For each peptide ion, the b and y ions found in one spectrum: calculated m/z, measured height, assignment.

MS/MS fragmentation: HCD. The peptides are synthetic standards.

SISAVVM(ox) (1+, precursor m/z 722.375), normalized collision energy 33
166.053|56% "y1"
201.123|45% "b2"
265.122|100% "y2"
288.155|19% "b3"
359.193|43% "b4"
364.190|13% "y3"
435.227|3% "y4"
458.261|25% "b5"
522.259|2% "y5"
557.329|2% "b6"

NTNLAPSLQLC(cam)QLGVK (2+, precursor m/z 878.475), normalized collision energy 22
147.113|4% "y1"
216.098|18% "b2"
303.203|6% "y3"
330.141|15% "b3"
416.287|2% "y4"
443.225|42% "b4"
514.262|67% "b5"
544.345|2% "y5"
621.847|11% "y11++"
657.366|6% "y12++"
704.376|5% "y6"
770.929|4% "y14++"
811.431|2% "b8"
817.460|5% "y7"
945.519|8% "y8"
1052.573|1% "b10"
1058.603|2% "y9"
1145.635|2% "y10"
1242.688|100% "y11"
1313.725|23% "y12"
1453.747|1% "b13"

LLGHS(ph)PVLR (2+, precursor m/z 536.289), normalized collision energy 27
175.119|26% "y1"
227.175|11% "b2"
284.197|5% "b3"
288.203|17% "y2"
394.694|30% "y6++"
421.256|7% "b4"
423.205|100% "y7++"
479.747|48% "y8++"
484.324|35% "y4"
588.254|5% "b5"
651.323|18% "y5"
784.375|5% "b7"
788.381|8% "y6"
845.403|40% "y7"
897.459|6% "b8"

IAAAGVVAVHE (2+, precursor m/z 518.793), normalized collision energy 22
148.060|19% "y1"
185.128|98% "b2"
256.166|57% "b3"
285.119|16% "y2"
327.203|40% "b4"
384.188|6% "y3"
391.214|1% "y8++"
426.732|24% "y9++"
445.266|7% "b10++"
455.225|26% "y4"
462.251|8% "y10++"
483.293|24% "b6"
554.293|54% "y5"
582.361|8% "b7"
653.362|17% "y6"
710.383|88% "y7"
752.466|2% "b9"
781.420|44% "y8"
852.457|100% "y9"
923.495|27% "y10"

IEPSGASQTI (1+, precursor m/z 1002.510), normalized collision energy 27
233.150|1% "y2"
243.134|2% "b2"
361.208|2% "y3"
448.240|2% "y4"
484.240|2% "b5"
555.277|11% "b6"
576.299|3% "y6"
642.309|6% "b7"
663.331|1% "y7"
760.384|100% "y8"
770.368|11% "b8"
871.416|10% "b9"
889.426|2% "y9"

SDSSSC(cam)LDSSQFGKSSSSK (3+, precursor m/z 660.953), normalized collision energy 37
147.113|33% "y1"
203.066|100% "b2"
234.145|17% "y2"
290.098|24% "b3"
321.177|18% "y3"
408.209|20% "y4"
495.241|51% "y5"
565.278|18% "y11++"
622.791|26% "y12++"
679.333|19% "y13++"
680.357|68% "y7"
759.349|17% "y14++"
802.865|12% "y15++"
827.426|54% "y8"
955.484|13% "y9"
1042.516|23% "y10"
1129.548|43% "y11"
1244.575|49% "y12"
1357.659|13% "y13"

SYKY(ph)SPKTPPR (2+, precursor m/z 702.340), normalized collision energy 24
175.119|6% "y1"
251.103|3% "b2"
272.172|3% "y2"
369.224|86% "y3"
379.198|8% "b3"
470.272|29% "y4"
513.244|3% "y8++"
577.292|100% "y9++"
622.227|29% "b4"
658.824|12% "y10++"
695.420|35% "y6"
709.259|28% "b5"
782.452|35% "y7"
934.407|23% "b7"
1025.482|51% "y8"
1035.455|39% "b8"
1153.577|11% "y9"

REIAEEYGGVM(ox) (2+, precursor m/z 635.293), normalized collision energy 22
166.053|86% "y1"
265.122|14% "y2"
286.151|1% "b2"
322.143|12% "y3"
379.165|22% "y4"
399.235|5% "b3"
470.272|6% "b4"
474.725|2% "b8++"
503.235|9% "b9++"
542.228|15% "y5"
552.770|6% "b10++"
599.315|14% "b5"
671.271|7% "y6"
728.357|21% "b6"
800.313|3% "y7"
871.350|4% "y8"
891.421|30% "b7"
948.442|20% "b8"
1005.464|39% "b9"
1104.532|100% "b10"